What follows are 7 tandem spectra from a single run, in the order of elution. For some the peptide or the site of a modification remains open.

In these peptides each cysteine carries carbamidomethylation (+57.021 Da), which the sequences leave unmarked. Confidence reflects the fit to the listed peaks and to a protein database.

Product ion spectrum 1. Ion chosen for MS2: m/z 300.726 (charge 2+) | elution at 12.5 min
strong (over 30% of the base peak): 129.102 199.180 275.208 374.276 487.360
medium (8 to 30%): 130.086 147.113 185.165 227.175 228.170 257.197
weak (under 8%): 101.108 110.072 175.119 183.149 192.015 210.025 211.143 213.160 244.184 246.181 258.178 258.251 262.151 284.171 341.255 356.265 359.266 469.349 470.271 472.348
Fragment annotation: none
Interpretation: no confident match

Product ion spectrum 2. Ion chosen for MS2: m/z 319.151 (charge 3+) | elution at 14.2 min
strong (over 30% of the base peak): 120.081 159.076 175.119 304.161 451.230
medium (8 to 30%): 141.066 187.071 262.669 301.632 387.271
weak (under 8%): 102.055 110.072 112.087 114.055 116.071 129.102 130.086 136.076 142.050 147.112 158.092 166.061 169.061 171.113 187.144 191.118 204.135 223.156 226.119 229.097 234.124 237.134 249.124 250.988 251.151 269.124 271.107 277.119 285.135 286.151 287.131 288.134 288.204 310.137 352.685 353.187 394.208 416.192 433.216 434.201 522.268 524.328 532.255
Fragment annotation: none
Interpretation: unassigned

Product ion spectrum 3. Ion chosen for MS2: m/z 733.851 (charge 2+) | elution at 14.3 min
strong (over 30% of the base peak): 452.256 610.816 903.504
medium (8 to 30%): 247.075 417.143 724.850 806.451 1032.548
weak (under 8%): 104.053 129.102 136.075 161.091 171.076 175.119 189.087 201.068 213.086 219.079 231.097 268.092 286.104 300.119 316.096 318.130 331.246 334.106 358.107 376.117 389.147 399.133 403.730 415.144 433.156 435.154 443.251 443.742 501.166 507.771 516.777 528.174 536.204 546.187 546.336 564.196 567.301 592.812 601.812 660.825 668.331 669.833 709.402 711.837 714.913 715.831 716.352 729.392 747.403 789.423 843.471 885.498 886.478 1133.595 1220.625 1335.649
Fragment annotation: none
Interpretation: unknown

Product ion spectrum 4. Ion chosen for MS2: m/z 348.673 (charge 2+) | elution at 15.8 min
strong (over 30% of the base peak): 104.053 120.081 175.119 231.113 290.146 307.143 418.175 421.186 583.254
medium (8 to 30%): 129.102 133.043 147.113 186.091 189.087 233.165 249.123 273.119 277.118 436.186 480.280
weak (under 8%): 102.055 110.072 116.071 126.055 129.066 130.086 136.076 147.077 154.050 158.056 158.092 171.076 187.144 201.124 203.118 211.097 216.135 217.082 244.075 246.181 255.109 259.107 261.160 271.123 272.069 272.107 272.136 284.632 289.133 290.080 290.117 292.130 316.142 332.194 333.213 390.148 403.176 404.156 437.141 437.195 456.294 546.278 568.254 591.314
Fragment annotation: none
Interpretation: none found

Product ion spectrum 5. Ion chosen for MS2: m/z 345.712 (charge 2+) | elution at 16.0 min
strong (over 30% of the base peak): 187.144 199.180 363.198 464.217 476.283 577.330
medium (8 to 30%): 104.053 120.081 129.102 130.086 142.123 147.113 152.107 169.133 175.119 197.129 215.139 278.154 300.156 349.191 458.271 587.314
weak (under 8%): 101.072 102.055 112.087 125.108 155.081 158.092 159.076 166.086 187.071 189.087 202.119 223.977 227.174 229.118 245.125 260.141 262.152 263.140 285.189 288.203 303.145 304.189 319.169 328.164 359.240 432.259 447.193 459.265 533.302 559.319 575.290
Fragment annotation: none
Interpretation: no confident match

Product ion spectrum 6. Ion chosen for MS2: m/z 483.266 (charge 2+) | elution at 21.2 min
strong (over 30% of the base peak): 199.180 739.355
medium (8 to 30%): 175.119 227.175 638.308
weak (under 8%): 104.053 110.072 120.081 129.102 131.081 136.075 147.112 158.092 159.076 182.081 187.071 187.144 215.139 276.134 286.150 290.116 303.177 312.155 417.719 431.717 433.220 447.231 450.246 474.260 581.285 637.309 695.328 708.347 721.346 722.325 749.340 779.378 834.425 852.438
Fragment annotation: none
Interpretation: no reliable match

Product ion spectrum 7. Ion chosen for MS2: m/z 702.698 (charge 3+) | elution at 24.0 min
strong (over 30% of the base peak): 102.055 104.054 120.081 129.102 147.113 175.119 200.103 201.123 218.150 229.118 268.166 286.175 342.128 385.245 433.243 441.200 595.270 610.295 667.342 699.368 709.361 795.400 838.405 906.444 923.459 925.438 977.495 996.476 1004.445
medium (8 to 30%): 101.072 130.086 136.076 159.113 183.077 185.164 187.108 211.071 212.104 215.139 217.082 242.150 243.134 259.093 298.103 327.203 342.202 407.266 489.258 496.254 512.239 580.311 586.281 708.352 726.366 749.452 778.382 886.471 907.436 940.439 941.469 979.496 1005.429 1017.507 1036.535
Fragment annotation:
y(1): 175.119
y(4): 496.254
y(5): 610.295
y(6): 709.361
y(7): 838.405
y(8): 925.438
y(9): 996.476
b(2): 187.108
b(3): 286.175
b(4): 385.245
b(7): 726.366
y(8)-18: 907.436
b(3)-18: 268.166
b(7)-18: 708.352
a(2): 159.113
internal PDE: 342.128
internal VPDE: 441.200
internal PDEVA: 512.239
imm E: 102.055
imm F: 120.081
Interpretation: VSVVPDEVATIASEVNSFSR
Certainty: 0.99
Other contenders: nothing close
Modified residues: none

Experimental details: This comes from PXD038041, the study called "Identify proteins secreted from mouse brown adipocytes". Species sampled: Mus musculus. The study looked for proteins secreted by brown adipocytes that could drive browning of white fat. Serum-free conditioned medium from differentiated immortalized mouse brown adipocytes was concentrated and profiled by gel-based LC-MS/MS proteomics to catalogue secreted proteins. Serum-free conditioned medium (24 h) concentrated with 3-kDa filter; 10 µg SDS-PAGE, <40 kDa region cut into ten bands, in-gel trypsin digestion; nanoLC-MS/MS on Q Exactive, data-dependent top-15. Recorded for this sample: strain: immortalized brown preadipocytes; material: conditioned medium of differentiated brown adipocytes; medium: serum-free medium, 24 h; extract: 3-kDa concentrated secreted proteins, in-gel tryptic digest. Digestion enzyme: trypsin. The experiment used Q Exactive as its mass spectrometer.